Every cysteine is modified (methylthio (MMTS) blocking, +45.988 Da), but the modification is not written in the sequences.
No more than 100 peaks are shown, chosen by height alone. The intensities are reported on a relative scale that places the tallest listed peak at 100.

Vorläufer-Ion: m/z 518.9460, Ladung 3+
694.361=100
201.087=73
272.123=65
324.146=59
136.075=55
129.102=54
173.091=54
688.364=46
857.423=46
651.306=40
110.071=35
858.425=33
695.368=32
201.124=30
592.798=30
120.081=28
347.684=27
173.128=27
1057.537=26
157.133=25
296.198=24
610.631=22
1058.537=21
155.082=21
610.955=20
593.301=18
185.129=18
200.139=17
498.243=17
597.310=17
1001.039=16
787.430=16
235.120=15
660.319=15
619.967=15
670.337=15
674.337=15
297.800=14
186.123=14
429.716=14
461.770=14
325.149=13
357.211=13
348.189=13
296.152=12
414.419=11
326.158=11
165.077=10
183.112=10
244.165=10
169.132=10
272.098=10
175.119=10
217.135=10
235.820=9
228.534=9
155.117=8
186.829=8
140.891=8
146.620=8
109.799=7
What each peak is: 175.12 (y1 +R), 498.24 (y4 +GHE), 597.31 (y5 +V), 694.36 (y6 +P), 347.68 (y6^2+), 857.42 (y7 +Y), 1057.54 (y9 +SI), 201.09 (b2 +AE), 272.12 (b3 +A), 173.09 (a2), 110.07 (immonium H), 136.08 (immonium Y), 348.19 (y6^2+ isotope), 695.37 (y6 isotope), 858.43 (y7 isotope), 1058.54 (y9 isotope)
Top candidate: AEAIISIYPVGHER [0.99]
Modifications: none | Elemental formula: C70H111N19O21 | Theoretical neutral mass: 1553.8202 Da | Error: -2.6 ppm | Matched intensity: 43% | Backbone bonds with an ion: 8 of 13 | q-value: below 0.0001 | Protein: LOW QUALITY PROTEIN: NADH dehydrogenase [ubiquinone] flavoprotein 2, mitochondrial (LOC103522054, A0A3Q0JN59) | Location: 56-69 | Precursor neutral mass: 1553.816 Da | Order not fixed by the main ion series: A1-E2, S6-I7, G11-E13

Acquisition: The sample under study is from Diaphorina citri. Whole psyllids cryoground, TCA/acetone precipitation, urea/TEAB resuspension, DTT reduction, MMTS alkylation, trypsin digestion, MCX SPE cleanup; LC-MS/MS on a Q Exactive. The proteins underwent trypsin digestion. Tandem mass spectra were obtained on Q Exactive.